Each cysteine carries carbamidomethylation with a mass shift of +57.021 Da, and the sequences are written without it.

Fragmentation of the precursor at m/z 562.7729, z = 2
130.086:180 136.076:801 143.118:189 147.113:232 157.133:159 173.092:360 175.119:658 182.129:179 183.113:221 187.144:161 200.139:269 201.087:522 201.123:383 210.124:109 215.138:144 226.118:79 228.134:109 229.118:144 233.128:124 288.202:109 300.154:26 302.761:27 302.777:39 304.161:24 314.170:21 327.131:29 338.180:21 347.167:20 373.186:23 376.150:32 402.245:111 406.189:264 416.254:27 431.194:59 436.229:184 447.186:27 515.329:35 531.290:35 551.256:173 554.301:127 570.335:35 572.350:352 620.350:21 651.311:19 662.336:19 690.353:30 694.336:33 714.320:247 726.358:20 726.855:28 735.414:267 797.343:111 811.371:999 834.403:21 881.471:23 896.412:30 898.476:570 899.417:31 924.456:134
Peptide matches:
#1 AELPYDAW[Trp->Kynurenin]R: probable, 90%
Modified residues: oxidation to kynurenine on W8
Monoisotopic mass: 1123.5298 Da
Error: +1.3 ppm
Explained intensity: 47%
What each peak is:
130.086 180 n/a
136.076 801 imm. Y
143.118 189 n/a
147.113 232 n/a
157.133 159 n/a
173.092 360 a2
175.119 658 y1
182.129 179 n/a
183.113 221 n/a
187.144 161 n/a
200.139 269 n/a
201.087 522 b2
201.123 383 n/a
210.124 109 n/a
215.138 144 n/a
226.118 79 n/a
228.134 109 n/a
229.118 144 n/a
233.128 124 n/a
288.202 109 n/a
300.154 26 n/a
302.761 27 n/a
302.777 39 n/a
304.161 24 n/a
314.170 21 b3
327.131 29 n/a
338.180 21 n/a
347.167 20 n/a
373.186 23 n/a
376.150 32 internal PYD
402.245 111 n/a
406.189 264 y6(2+)
416.254 27 n/a
431.194 59 n/a
436.229 184 y3
447.186 27 internal PYDA
515.329 35 n/a
531.290 35 n/a
551.256 173 y4
554.301 127 n/a
570.335 35 n/a
572.350 352 n/a
620.350 21 n/a
651.311 19 n/a
662.336 19 n/a
690.353 30 n/a
694.336 33 n/a
714.320 247 y5
726.358 20 n/a
726.855 28 n/a
735.414 267 n/a
797.343 111 n/a
811.371 999 y6
834.403 21 n/a
881.471 23 n/a
896.412 30 n/a
898.476 570 n/a
899.417 31 n/a
924.456 134 y7

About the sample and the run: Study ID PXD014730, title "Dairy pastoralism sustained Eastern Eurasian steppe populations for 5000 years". The sample: organism: Homo sapiens (ancient); material: dental calculus; extract: demineralized, SP3 protein extraction. Protease used: trypsin. The data come from Q Exactive.